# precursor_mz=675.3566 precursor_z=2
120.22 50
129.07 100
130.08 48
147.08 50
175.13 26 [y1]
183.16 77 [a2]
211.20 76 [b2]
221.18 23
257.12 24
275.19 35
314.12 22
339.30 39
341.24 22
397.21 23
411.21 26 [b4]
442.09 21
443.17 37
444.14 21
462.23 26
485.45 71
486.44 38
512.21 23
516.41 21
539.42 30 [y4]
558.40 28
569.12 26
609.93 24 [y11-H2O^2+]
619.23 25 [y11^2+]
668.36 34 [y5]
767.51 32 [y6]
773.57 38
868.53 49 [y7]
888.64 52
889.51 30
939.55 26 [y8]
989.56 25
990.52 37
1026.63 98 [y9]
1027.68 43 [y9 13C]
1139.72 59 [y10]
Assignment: LPLSATVESYNR (confidence 99%)
Modifications: none | Molecular formula: C59H96N16O20 | Error: -0.0 ppm | Matched intensity: 40% | Cleavages seen: 9 of 11 | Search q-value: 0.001 | Source protein: TNT domain-containing protein (FOXG_09689, A0A0J9WPH2) | Position in protein: 61-72 | Taxon: Fusarium oxysporum | Observed mass: 1348.699 Da

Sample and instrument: Organism: Fusarium oxysporum f. sp. lycopersici 4287. Proteins were proteolysed with trypsin. Data were collected on LTQ Orbitrap Elite. The fragment scans are low resolution (about ±0.5 m/z).